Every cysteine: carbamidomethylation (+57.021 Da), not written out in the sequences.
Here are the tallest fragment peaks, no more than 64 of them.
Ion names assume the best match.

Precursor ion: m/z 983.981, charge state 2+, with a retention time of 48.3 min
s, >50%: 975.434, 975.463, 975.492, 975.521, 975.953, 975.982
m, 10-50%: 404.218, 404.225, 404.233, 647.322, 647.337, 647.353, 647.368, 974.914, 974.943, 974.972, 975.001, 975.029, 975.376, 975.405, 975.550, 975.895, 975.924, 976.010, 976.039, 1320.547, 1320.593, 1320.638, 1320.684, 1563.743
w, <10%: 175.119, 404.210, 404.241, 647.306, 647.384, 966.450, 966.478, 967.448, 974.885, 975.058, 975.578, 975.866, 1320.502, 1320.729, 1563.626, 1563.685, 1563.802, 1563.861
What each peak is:
| m/z | ion |
|---|---|
| 175.119 | y1 +R |
| 404.225 | y3 +QT |
| 647.353 | y5 +KD |
| 1320.638 | b13 |
| 1563.743 | b15 +KD |
| 974.972 | prec-H2O^2 |
| 975.463 | prec-NH3^2 |
What it could be:
#1 QGVYRGSGESALDKDQTR, 0.60
#2 something unlisted, 0.40
Neutral mass: 1965.947 Da

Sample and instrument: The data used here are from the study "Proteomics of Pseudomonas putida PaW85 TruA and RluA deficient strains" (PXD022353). Sample species: Pseudomonas putida KT2440. Sample details: strain: PaW85 (KT2440 isogenic); material: whole cells; genotype: wild type; medium: M9 glucose + casamino acids; time: mid-log phase. Protease: trypsin. What were the spectra measured on? LTQ Orbitrap XL.